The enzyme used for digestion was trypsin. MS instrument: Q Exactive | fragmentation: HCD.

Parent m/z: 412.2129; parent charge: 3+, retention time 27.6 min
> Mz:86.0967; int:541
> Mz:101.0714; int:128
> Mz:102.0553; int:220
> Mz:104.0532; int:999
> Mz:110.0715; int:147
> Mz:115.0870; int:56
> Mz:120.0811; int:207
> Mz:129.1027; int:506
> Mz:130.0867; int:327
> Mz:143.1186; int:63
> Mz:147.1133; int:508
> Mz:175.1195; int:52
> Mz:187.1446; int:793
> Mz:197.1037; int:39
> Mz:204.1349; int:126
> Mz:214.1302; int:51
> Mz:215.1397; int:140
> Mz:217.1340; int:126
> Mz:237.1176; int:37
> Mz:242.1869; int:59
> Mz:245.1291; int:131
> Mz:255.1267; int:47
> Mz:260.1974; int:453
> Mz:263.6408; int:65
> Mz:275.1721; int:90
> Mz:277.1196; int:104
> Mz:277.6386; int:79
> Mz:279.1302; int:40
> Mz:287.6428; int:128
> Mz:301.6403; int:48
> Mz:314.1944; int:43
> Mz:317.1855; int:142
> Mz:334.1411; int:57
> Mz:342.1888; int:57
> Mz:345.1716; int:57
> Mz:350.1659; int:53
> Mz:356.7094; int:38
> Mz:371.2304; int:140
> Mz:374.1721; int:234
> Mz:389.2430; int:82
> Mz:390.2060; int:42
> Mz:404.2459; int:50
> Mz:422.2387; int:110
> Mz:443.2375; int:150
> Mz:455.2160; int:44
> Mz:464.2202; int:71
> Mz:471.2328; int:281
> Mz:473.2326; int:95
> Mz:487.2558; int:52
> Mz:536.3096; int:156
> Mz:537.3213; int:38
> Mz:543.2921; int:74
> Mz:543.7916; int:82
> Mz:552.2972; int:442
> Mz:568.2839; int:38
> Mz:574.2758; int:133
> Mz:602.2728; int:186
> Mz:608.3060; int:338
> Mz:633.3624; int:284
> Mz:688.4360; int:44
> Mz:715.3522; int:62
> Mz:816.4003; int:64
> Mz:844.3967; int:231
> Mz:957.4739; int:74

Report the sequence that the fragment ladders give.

The precursor is at m/z 412.2129, its charge is 3+, and its neutral mass is 1233.617 Da.

y ions, from the C-terminus, starting at water plus a proton (19.018):
y1 147.1133: +128.0955 = K
y2 260.1974: +113.0841 = L/I
y3 389.2430: +129.0456 = E
y4 536.3096: +147.0666 = F
y5 633.3624: +97.0528 = P
What is left from the last y ion to MH+: 601.26 = residues not identified by this step

b series, reading in from the N-terminus, initial value a proton (1.007):
b ion 345.1716: +344.1643 = residues not identified by this step
b ion 473.2326: +128.0610 = Q
b ion 602.2728: +129.0402 = E

What the steps support is <344.1643>QEPFELK; they leave the rest open. Any L could be I.

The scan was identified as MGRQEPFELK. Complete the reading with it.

The gap of 344.1643 is MGR, calculated 344.163.
Its calculated mass is 1233.618 Da, and the precursor gives 1233.617.

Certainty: very high, 99%
Peak labels: y1 at 147.11 | y2 at 260.20 | y3 at 389.24 | y4 at 536.31 | y5 at 633.36 | y5++ at 317.19 | y9++ at 552.30 | b3 at 345.17 | b4 at 473.23 | b4++ at 237.12 | b5 at 602.27 | b5++ at 301.64 | b6++ at 350.17 | y1-H2O at 129.10 | y1-NH3 at 130.09 | y2-H2O at 242.19 | y3-H2O at 371.23 | y9-H2O++ at 543.29 | b4-H2O at 455.22 | a5 at 574.28 | internal GR at 214.13 | internal PF-CO at 217.13 | internal PF at 245.13 | internal FE at 277.12 | internal GRQ at 342.19 | internal EPF at 374.17 | internal FEL at 390.21 | internal GRQE at 471.23 | internal PFEL at 487.26 | imm. L/I at 86.10 | imm. Q at 101.07 | imm. E at 102.06 | imm. M at 104.05 | imm. F at 120.08 | y9-H2O++ 13C at 543.79